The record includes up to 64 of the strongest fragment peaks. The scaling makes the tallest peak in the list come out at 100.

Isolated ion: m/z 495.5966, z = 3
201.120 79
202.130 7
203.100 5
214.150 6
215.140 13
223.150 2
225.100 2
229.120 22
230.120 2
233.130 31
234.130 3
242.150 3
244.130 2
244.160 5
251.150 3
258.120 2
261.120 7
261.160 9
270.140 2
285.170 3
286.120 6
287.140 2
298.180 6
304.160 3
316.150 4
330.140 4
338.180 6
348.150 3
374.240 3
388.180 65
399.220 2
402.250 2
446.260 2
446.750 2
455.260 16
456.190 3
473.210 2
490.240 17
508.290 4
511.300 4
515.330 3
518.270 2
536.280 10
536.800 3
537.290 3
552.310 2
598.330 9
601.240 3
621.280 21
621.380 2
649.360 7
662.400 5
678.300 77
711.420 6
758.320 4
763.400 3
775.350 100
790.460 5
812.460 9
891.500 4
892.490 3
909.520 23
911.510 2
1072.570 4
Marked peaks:
| m/z | ion |
|---|---|
| 261.160 | y2 |
| 374.240 | y3 |
| 511.300 | y4 |
| 598.330 | y5 |
| 711.420 | y6 |
| 812.460 | y7 |
| 909.520 | y8 |
| 455.260 | y8^2 |
| 1072.570 | y9 |
| 536.800 | y9^2 |
| 229.120 | b2 |
| 316.150 | b3 |
| 244.130 | y2-NH3 |
| 891.500 | y8-H2O |
| 892.490 | y8-NH3 |
| 446.260 | y8-H2O^2 |
| 446.750 | y8-NH3^2 |
| 201.120 | a2 |
| 338.180 | internal ISH |
| 536.280 | internal PTISH |
Peptide call: DLSPYPTISHINK
Match confidence: almost certain, 99%
Modified residues: none
Molecular formula: C67H105N17O21
Calculated monoisotopic mass: 1483.7671 Da
Matched intensity: 33%
Backbone bonds with an ion: 10 of 12
Protein: Maleylacetoacetate isomerase (Gstz1, P57113)
Residues: 179-191
Taxon: Rattus norvegicus
Precursor neutral mass: 1483.768 Da
Peptide ends: one end was not made by the enzyme
Residues the ladder does not order: D1-L2, N12-K13

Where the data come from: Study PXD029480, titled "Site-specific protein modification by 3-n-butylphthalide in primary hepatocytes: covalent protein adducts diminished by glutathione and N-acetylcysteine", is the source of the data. Organism(s): Rattus norvegicus. Proteins were proteolysed with trypsin. Instrument of acquisition: Q Exactive HF-X.